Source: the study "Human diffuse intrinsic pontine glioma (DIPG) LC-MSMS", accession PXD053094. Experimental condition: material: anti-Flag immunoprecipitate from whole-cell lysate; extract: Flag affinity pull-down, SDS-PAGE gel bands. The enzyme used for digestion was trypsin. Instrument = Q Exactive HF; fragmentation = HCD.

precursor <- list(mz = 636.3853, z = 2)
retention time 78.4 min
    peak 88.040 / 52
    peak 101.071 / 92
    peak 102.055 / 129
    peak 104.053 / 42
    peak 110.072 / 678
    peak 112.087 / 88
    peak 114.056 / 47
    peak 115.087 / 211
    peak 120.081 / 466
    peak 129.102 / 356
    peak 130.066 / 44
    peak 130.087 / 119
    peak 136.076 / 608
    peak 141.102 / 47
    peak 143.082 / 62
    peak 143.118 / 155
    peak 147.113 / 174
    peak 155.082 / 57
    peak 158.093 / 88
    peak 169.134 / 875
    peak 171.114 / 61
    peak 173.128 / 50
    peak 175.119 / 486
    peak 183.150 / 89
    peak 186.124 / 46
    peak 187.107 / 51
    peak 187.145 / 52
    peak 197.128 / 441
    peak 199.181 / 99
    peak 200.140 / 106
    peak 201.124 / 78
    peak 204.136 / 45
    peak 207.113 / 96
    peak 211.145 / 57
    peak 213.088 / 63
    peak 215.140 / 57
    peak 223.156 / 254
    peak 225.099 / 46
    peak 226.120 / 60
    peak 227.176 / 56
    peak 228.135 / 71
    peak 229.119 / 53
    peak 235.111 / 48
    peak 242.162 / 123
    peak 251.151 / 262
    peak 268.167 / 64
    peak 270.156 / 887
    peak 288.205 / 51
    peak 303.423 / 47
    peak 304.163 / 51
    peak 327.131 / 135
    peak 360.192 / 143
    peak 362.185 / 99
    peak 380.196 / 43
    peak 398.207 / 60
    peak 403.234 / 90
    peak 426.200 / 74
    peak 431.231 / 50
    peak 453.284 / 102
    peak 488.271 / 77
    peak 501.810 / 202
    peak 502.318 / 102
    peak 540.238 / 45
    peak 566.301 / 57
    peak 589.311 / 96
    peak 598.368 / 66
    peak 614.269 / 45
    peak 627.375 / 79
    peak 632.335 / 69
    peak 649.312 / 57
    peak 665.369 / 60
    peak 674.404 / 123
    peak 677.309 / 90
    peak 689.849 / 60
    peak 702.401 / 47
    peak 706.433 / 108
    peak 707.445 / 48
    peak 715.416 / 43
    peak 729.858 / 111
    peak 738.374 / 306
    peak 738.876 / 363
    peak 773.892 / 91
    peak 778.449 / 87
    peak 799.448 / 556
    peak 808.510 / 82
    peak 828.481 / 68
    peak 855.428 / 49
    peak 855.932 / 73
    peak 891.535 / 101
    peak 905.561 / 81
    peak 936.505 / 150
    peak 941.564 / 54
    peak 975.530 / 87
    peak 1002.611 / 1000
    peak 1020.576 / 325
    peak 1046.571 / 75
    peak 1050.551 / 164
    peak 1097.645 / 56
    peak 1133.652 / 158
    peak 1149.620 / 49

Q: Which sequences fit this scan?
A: [Acetyl]-ARPPPLPGLVGR [almost certain]

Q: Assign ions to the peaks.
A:
imm R-NH3: 112.087
b1: 114.056
y1-NH3: 158.093
y1: 175.119
a2: 242.162
internal-LPG: 268.167
b2: 270.156
y9^2: 453.284
y10^2: 501.810
y6: 598.368
prec-H2O^2: 627.375
b6: 674.404
y8: 808.510
b8: 828.481
y9: 905.561
b9: 941.564
y10: 1002.611
b11: 1097.645

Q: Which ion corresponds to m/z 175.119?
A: The signal at m/z 175.119 corresponds to y1, namely the last residue (R), charge 1+.